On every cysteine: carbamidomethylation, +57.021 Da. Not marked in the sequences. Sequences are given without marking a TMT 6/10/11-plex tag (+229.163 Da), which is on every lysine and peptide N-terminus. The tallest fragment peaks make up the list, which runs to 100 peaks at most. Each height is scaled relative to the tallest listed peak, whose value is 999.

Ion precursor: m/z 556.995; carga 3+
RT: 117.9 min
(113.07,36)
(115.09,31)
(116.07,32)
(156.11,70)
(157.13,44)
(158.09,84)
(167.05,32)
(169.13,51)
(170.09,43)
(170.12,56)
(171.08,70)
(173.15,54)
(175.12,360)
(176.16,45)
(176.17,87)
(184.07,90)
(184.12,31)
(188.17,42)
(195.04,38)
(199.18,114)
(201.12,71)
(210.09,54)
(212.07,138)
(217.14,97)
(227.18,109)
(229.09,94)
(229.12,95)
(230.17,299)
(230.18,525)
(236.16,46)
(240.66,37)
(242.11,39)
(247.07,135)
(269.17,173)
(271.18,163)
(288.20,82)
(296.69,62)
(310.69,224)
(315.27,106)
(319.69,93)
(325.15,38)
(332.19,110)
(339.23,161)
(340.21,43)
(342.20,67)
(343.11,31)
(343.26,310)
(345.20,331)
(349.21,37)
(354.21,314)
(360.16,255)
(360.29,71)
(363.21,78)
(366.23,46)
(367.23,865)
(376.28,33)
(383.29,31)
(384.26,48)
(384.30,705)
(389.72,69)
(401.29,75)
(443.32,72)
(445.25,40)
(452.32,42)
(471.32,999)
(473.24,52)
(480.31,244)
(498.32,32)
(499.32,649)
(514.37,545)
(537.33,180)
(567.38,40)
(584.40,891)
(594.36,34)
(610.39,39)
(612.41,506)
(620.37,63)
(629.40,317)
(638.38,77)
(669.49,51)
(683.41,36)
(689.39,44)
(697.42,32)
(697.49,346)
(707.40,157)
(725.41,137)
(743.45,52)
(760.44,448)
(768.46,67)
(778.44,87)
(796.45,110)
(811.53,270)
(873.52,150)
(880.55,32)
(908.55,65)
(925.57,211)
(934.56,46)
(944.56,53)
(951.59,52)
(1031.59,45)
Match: HIGTSAIMDLLLR
Est. probability: 60%
Could also be: HIGTSALMDLLLR (prob. 35%)
I/L variants: identical fragment masses.
Observed mass: 1667.963 Da
Annotation, taking the likeliest candidate: y1-NH3 at 158.09 | y1 at 175.12 | b1²⁺ at 184.12 | whole tag at 230.17 | b2²⁺ at 240.66 | b3²⁺ at 269.17 | y2-NH3 at 271.18 | y2 at 288.20 | b4-H2O²⁺ at 310.69 | b4²⁺ at 319.69 | a1 at 339.23 | int DLL at 342.20 | b5-H2O²⁺ at 354.21 | int IMD at 360.16 | b5²⁺ at 363.21 | b1 at 367.23 | y3-NH3 at 384.26 | b6-H2O²⁺ at 389.72 | y3 at 401.29 | a2 at 452.32 | int IMDL at 473.24 | b2 at 480.31 | y4 at 514.37 | b3 at 537.33 | a4 at 610.39 | b4-H2O at 620.37 | y5 at 629.40 | b4 at 638.38 | a5 at 697.42 | b5-H2O at 707.40 | b5 at 725.41 | y6 at 760.44 | a6 at 768.46 | b6-H2O at 778.44 | b6 at 796.45 | y7 at 873.52 | y8 at 944.56 | y9 at 1031.59

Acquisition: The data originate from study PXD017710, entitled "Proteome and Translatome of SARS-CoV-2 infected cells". The material is from Homo sapiens. The sample: run type: fraction series; material: cells; fraction: 8. Proteins were subjected to digestion with trypsin. Which instrument and fragmentation? Q Exactive HF and HCD.